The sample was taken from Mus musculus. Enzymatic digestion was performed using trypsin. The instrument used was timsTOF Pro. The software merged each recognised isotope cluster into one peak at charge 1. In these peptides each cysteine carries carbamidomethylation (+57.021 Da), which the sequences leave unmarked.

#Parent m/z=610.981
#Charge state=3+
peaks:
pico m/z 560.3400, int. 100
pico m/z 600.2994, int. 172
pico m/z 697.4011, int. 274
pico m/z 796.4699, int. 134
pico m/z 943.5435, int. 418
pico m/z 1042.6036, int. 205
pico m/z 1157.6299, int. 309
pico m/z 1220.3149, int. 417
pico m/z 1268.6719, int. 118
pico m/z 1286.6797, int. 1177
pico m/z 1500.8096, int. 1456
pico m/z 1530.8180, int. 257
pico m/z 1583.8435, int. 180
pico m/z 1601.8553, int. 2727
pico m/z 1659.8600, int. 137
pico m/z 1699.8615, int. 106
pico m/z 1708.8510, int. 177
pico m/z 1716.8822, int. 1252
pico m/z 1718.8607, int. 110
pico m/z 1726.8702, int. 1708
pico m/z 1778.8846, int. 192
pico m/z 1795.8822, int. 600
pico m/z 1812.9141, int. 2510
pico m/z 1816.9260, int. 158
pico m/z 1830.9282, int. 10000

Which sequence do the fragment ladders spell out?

For the precursor at m/z 610.981 in charge state 3+, the neutral mass is 1829.921 Da.

y series, reading in from the C-terminus, initial value water plus a proton (19.018):
y? 560.3400: +541.3222 = residues left unassigned
y? 697.4011: +137.0611 = H
y? 796.4699: +99.0688 = V
y? 943.5435: +147.0736 = F
y? 1042.6036: +99.0601 = V
y? 1157.6299: +115.0263 = D
y? 1286.6797: +129.0498 = E
y? 1500.8096: +214.1299 = a gap consistent with L/I + T
y? 1601.8553: +101.0457 = T
y? 1716.8822: +115.0269 = D
Last y -> MH+ (whole peptide): 114.05 = N

What the steps support is NDT(214.1299 Da)EDVFVH(541.3222 Da); they leave the rest open.

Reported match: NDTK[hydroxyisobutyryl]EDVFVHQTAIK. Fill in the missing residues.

K[hydroxyisobutyryl] weighs 214.132, for the gap of 214.1299.
QTAIK weighs 541.322, for the gap of 541.3222.
Calculated mass 1829.916 Da; observed 1829.921 Da.

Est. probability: 90%
Identified fragments:
y5: 560.3400
y6: 697.4011
y7: 796.4699
y8: 943.5435
y9: 1042.6036
y10: 1157.6299
y11-H2O: 1268.6719
y11: 1286.6797
y12: 1500.8096
y13-H2O: 1583.8435
y13: 1601.8553
y14-NH3: 1699.8615
y14: 1716.8822
prec: 1830.9282